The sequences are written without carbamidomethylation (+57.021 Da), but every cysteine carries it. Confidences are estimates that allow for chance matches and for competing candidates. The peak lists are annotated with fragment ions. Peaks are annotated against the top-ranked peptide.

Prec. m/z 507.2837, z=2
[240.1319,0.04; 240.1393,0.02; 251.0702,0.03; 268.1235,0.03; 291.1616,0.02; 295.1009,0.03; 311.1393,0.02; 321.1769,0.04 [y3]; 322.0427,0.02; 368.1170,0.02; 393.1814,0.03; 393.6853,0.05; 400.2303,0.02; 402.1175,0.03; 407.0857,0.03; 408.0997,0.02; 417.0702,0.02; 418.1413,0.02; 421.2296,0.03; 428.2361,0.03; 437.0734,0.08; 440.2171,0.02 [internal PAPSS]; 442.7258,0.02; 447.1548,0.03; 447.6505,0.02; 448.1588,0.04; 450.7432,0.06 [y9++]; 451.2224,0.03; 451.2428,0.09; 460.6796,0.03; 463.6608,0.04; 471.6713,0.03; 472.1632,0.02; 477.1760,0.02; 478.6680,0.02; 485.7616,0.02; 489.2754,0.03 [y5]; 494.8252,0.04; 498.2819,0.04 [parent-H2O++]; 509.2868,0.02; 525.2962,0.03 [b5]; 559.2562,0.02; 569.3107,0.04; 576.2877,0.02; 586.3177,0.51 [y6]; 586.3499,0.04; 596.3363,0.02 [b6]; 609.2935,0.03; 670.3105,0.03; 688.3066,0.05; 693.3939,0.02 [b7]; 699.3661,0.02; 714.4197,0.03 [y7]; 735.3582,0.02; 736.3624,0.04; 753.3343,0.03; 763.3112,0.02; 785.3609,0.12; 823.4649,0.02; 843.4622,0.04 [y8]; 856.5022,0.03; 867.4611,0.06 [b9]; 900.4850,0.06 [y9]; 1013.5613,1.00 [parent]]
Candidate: IGEKPAPSSK (almost certain)
Mods: none
Chemical formula: C44H76N12O15
Precursor mass error: -2.4 ppm
Matched intensity: 55%
Bonds covered: 8 of 9
Protein: Thioredoxin (CCNA_00109, A0A0H3C5Z7)
Taxon: Caulobacter vibrioides
Peptide ends: one end was not made by the enzyme

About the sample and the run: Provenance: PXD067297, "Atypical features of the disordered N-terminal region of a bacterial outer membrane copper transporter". Species: Caulobacter vibrioides NA1000. Experimental condition: strain: NA1000; medium: PYE. Cleavage enzyme: trypsin. Recorded on timsTOF Pro.